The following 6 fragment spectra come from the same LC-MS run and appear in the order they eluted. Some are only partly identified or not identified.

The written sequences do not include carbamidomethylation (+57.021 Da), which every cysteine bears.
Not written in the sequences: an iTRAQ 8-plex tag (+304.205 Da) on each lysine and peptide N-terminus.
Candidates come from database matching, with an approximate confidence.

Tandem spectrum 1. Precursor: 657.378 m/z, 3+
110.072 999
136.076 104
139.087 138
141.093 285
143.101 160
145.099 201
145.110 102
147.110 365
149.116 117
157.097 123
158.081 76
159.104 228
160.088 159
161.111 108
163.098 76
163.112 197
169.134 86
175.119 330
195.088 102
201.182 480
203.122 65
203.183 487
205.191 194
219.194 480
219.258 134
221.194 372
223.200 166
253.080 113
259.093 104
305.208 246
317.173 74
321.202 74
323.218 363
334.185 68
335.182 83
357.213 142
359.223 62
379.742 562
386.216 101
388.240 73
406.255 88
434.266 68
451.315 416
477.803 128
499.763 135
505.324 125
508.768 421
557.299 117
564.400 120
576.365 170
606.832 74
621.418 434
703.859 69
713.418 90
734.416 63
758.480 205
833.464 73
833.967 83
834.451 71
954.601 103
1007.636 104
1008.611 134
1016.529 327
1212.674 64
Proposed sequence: TVAHSTDPVHGLK
Posterior probability: 99%
Species: Penaeus vannamei; Termini: one end was not made by the enzyme
Peaks accounted for:
451.315  y1
564.400  y2
621.418  y3
758.480  y4
379.742  y4++
954.601  y6
477.803  y6++
406.255  b1
505.324  b2
576.365  b3
713.418  b4
357.213  b4++
1016.529  b7
508.768  b7++
557.299  b8++
1212.674  b9
606.832  b9++
703.859  b11++
499.763  b7-H2O++
334.185  internal PVH
110.072  immonium H

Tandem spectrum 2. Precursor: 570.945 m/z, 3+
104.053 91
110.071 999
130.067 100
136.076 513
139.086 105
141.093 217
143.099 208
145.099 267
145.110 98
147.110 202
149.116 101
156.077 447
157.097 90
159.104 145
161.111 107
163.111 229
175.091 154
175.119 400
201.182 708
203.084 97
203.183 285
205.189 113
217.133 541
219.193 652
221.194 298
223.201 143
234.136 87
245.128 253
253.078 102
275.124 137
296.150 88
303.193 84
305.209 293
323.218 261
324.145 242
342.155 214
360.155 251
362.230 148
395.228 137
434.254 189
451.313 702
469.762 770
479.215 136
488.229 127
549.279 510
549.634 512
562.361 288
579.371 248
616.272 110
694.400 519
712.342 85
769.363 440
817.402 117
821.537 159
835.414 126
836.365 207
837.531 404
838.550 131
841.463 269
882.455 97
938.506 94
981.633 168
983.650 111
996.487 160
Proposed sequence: EDYGINVHHWH
Posterior probability: 99%
Termini: one end was not made by the enzyme
Peaks accounted for:
156.077  y1
342.155  y2
479.215  y3
616.272  y4
434.254  b1
549.279  b2
712.342  b3
769.363  b4
882.455  b5
996.487  b6
324.145  y2-H2O
110.071  immonium H
136.076  immonium Y
305.209  cleaved tag

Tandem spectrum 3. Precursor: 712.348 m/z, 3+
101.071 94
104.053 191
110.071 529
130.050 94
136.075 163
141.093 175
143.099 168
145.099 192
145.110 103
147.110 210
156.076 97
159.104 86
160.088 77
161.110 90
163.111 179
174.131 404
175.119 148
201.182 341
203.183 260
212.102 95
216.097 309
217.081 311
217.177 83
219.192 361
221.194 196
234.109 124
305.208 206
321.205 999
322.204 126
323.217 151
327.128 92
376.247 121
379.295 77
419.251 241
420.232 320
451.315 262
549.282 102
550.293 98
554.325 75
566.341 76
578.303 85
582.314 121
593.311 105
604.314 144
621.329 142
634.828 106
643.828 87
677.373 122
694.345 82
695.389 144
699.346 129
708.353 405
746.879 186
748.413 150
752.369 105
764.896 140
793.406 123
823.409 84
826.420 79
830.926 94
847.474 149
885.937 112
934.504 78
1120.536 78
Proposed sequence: DGTVAVSHGGTELGQGMNT
Posterior probability: 99%
Termini: one end was not made by the enzyme
Peaks accounted for:
234.109  y2
420.232  b1
578.303  b3
677.373  b4
748.413  b5
847.474  b6
934.504  b7
593.311  b10++
643.828  b11++
708.353  b12++
764.896  b13++
793.406  b14++
885.937  b16++
216.097  y2-H2O
217.081  y2-NH3
634.828  b11-H2O++
699.346  b12-H2O++
101.071  immonium Q
104.053  immonium M
110.071  immonium H
305.208  cleaved tag

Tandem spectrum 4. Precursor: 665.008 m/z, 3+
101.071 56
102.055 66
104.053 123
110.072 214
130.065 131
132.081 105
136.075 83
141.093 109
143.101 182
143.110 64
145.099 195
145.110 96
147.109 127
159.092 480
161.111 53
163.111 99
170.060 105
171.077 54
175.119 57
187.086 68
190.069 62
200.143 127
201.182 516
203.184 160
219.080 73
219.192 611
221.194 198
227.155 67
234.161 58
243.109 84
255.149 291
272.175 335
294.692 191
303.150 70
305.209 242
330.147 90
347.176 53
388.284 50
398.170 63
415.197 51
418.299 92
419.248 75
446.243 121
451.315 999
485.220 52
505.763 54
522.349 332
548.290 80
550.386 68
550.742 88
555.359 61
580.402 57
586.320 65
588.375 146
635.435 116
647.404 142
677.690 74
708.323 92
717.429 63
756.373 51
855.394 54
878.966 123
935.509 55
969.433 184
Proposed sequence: NECFNMGAELAK picked at isotope +1
Posterior probability: 99%
Species: Penaeus vannamei
Peaks accounted for:
451.315  y1
522.349  y2
635.435  y3
419.248  b1
548.290  b2
708.323  b3
855.394  b4
969.433  b5
102.055  immonium E
104.053  immonium M
305.209  cleaved tag

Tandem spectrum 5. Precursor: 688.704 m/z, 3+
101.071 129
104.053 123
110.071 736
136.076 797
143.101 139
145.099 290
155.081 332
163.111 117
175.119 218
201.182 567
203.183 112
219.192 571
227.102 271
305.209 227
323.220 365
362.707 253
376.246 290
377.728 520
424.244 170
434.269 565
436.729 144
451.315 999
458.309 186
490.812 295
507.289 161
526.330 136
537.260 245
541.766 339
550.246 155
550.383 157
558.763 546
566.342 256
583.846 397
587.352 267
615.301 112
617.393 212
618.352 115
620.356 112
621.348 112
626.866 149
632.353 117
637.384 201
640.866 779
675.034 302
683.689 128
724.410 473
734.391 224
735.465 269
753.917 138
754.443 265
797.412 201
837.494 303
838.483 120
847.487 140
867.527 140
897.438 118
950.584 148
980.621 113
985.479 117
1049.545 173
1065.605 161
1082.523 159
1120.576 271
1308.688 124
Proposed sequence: unknown

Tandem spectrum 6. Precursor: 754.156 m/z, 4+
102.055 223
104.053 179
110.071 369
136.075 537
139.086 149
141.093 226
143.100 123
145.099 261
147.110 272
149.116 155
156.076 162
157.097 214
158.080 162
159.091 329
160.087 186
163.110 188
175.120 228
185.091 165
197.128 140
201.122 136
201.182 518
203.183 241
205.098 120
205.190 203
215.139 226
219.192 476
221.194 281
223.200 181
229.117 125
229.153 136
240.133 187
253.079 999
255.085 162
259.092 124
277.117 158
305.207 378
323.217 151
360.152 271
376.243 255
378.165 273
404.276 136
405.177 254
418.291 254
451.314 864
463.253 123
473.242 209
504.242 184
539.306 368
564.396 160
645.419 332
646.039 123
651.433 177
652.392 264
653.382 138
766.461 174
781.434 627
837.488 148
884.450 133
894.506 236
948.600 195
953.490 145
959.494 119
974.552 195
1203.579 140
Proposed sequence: AYIEITTMEDDGVLAIHAN[Deamidated]SKL
Posterior probability: 98%
Peaks accounted for:
564.396  y2
651.433  y3
766.461  y4
837.488  y5
974.552  y6
959.494  y15++
376.243  b1
539.306  b2
652.392  b3
781.434  b4
894.506  b5
102.055  immonium E
104.053  immonium M
110.071  immonium H
136.075  immonium Y

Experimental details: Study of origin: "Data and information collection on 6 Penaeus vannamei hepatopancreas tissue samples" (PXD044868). The sample was sourced from Penaeus vannamei. Experimental condition: material: hepatopancreas; treatment: white spot syndrome virus infection; time: 12 h post infection. Protein digestion was performed with trypsin. The data come from Q Exactive HF.